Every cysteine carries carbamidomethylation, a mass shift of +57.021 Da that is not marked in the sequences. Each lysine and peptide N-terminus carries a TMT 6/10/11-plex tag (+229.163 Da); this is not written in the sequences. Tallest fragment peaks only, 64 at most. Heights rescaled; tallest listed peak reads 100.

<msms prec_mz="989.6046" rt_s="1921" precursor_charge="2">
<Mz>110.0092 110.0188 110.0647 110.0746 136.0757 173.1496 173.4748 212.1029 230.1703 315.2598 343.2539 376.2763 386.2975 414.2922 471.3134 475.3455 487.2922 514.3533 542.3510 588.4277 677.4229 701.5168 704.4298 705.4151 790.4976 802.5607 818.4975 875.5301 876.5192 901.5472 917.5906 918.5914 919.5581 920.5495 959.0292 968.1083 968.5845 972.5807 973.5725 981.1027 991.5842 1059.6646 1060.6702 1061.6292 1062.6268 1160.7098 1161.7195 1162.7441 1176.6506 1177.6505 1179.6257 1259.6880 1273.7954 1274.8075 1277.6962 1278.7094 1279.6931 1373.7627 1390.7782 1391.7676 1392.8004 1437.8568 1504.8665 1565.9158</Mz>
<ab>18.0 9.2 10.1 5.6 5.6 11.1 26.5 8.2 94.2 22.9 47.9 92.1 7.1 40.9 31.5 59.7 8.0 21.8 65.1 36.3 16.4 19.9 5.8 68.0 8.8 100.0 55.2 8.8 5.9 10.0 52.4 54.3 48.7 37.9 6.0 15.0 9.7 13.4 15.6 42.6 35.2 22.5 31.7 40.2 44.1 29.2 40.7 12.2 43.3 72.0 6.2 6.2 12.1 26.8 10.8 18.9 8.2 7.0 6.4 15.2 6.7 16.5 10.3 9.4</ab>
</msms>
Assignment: LAGAYLTAAN(+0.98)TIIVK
Confidence: 0.99
Mods: deamidation on N10; Calculated monoisotopic mass: 1977.1916 Da; Matched intensity: 67%; Observed mass: 1977.195 Da
Annotated peaks:
136.0757,imm. Y
230.1703,cleaved tag
315.2598,a1
343.2539,b1
376.2763,y1
386.2975,a2
414.2922,b2
471.3134,b3
475.3455,y2
514.3533,a4
542.3510,b4
588.4277,y3
677.4229,a5
701.5168,y4
705.4151,b5
802.5607,y5
818.4975,b6
917.5906,y6
918.5914,y6 iso1
972.5807,b8-H2O
1059.6646,y8
1061.6292,b9
1062.6268,b9 iso1
1160.7098,y9
1161.7195,y9 iso1
1176.6506,b10
1259.6880,b11-H2O
1273.7954,y10
1277.6962,b11
1373.7627,b12-NH3
1390.7782,b12

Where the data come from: Taxon: Chlamydomonas reinhardtii. Sample conditions: material: extracellular vesicles from culture medium. Enzymatic digestion was performed using trypsin. Fragment spectra were generated by HCD and measured on Orbitrap Fusion.